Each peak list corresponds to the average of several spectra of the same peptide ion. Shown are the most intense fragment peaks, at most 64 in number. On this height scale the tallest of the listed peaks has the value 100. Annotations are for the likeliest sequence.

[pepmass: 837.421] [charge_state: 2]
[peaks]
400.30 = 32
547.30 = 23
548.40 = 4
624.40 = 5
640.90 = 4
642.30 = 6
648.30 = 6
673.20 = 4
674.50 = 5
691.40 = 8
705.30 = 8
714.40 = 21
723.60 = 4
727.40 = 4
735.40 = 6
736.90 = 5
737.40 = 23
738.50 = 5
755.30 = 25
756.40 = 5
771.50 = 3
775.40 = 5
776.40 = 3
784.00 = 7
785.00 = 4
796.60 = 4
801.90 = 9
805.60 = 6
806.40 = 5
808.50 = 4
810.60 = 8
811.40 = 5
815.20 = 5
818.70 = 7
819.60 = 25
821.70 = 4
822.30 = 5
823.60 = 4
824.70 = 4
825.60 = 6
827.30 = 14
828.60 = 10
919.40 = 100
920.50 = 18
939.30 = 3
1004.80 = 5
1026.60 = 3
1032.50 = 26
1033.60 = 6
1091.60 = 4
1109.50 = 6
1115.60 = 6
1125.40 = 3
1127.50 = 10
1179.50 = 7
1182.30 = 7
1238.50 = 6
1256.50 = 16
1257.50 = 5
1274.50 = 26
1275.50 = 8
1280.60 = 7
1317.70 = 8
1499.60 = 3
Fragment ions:
| m/z | ion |
|---|---|
| 400.30 | y3 |
| 547.30 | y4 |
| 648.30 | y5 |
| 735.40 | y6 |
| 822.30 | y7 |
| 919.40 | y8 |
| 1032.50 | y9 |
| 1179.50 | y10 |
| 1280.60 | y11 |
| 640.90 | y11²⁺ |
| 714.40 | y12²⁺ |
| 642.30 | b5 |
| 755.30 | b6 |
| 939.30 | b8 |
| 1026.60 | b9 |
| 1127.50 | b10 |
| 1274.50 | b11 |
| 1499.60 | b13 |
| 737.40 | b6-H2O |
| 1109.50 | b10-H2O |
| 1256.50 | b11-H2O |
| 727.40 | a6 |
| 828.60 | precursor-H2O²⁺ |
| 548.40 | y4 isotope |
| 738.50 | b6-H2O isotope |
| 756.40 | b6 isotope |
| 920.50 | y8 isotope |
| 1033.60 | y9 isotope |
| 1257.50 | b11-H2O isotope |
| 1275.50 | b11 isotope |
Top hit: FVFTM[+15.9949]LPSSTFPQR
Certainty: 99%
Lower-ranked matches: n/a
Elemental formula: C78H116N18O21S; Intensity explained: 67%; Bond coverage: 11 of 13; Protein: Presequence protease, mitochondrial (cym1, O42908)

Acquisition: This sample is of Schizosaccharomyces pombe origin. Peptides were fragmented with CID. Low-resolution MS/MS; allow 0.5 m/z on fragment masses.